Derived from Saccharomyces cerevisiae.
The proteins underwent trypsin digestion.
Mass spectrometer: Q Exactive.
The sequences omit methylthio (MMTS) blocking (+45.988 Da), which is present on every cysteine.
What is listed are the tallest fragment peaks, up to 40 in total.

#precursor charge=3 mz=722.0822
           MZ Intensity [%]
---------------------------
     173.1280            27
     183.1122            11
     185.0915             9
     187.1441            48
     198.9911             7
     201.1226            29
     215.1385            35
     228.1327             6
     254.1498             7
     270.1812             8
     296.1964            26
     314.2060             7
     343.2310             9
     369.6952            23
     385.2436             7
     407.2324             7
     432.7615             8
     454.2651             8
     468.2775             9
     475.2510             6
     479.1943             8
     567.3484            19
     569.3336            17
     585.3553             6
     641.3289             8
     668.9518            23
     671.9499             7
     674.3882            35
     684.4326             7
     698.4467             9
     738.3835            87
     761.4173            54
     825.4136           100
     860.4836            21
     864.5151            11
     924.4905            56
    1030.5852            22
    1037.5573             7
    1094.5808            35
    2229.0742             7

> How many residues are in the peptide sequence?
21 amino acid residues.

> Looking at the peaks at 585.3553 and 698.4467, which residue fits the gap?
The gap is 113.0914, which matches leucine or isoleucine (L/I), residue mass 113.0841.

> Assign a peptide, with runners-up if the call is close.
VTLASILTTAVGLVSPSFM[+15.9949]LK (prob. 99%)

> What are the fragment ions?
y3 +M[+15.9949]LK at 407.2324, y5 +SF at 641.3289, y6 +P at 738.3835, y6^2 at 369.6952, y7 +S at 825.4136, y8 +V at 924.4905, y9 +L at 1037.5573, y10 +G at 1094.5808, b2 +VT at 201.1226, b3 +L at 314.2060, b4 +A at 385.2436, b6 +SI at 585.3553, b7 +L at 698.4467, y3-CH4SO at 343.2310, y6-CH4SO at 674.3882, y7-CH4SO at 761.4173, y8-CH4SO at 860.4836, y10-CH4SO at 1030.5852, b2-H2O at 183.1122, b3-H2O at 296.1964, b5-H2O at 454.2651, b6-H2O at 567.3484, a2 at 173.1280, internal-SP at 185.0915, internal-TL-CO at 187.1441, internal-TL at 215.1385, internal-AVG at 228.1327, internal-VGL at 270.1812, internal-PSFM[+15.9949] at 479.1943

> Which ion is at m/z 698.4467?
The m/z 698.4467 peak is b7, meaning the first 7 residues (VTLASIL), charge 1+.

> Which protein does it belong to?
26S proteasome regulatory subunit RPN1 (RPN1, P38764), residues 876 to 896.

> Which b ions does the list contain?
b2, b3, b4, b6 and b7.

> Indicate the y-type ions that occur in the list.
y3, y5, y6, y7, y8, y9 and y10.